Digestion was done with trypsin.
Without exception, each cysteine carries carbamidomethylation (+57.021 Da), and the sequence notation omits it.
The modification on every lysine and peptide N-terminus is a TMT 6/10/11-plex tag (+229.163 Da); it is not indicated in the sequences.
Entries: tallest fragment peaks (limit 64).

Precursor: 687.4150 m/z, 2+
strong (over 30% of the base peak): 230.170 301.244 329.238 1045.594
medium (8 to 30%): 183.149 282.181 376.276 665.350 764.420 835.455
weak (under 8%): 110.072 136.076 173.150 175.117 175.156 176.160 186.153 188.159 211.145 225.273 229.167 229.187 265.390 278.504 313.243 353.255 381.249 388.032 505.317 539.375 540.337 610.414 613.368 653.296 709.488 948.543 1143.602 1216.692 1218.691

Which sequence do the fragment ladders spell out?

Converting the precursor at m/z 687.4150 (2+) to neutral mass gives 1372.815 Da.

y series, C-terminal residue first, counted from water plus a proton (19.018):
y1 376.276: +357.258 = K(+229.16)
y2 505.317: +129.041 = E
y3 665.350: +160.033 = C(+57.02)
y4 764.420: +99.070 = V
y5 835.455: +71.035 = A
y6 948.543: +113.088 = L/I
y7 1045.594: +97.051 = P
Intact peptide (MH+) less the final y ion: 328.23 = V with the terminal +229.16

With a proton (1.007) as the starting point, the b ladder from the N-terminus reads:
b1 329.238: +328.231 = V with the terminal +229.16
b3 539.375: +210.137 = maybe L/I + P; order not shown
b4 610.414: +71.039 = A
b5 709.488: +99.074 = V
Interval from the last b ion to the full peptide (MH+ less H2O): 646.32 = a stretch that the mass alone does not identify

The spectrum is assigned to VPIAVCEK, calculated mass 1372.815 Da. Caveat: nothing in these steps tells L from I.

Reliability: 0.99
Labelled peaks: 376.276 is y1 | 505.317 is y2 | 665.350 is y3 | 764.420 is y4 | 835.455 is y5 | 948.543 is y6 | 1045.594 is y7 | 329.238 is b1 | 539.375 is b3 | 610.414 is b4 | 709.488 is b5 | 301.244 is a1 | 183.149 is internal-PI-CO | 211.145 is internal-PI | 282.181 is internal-PIA | 381.249 is internal-PIAV | 230.170 is intact tag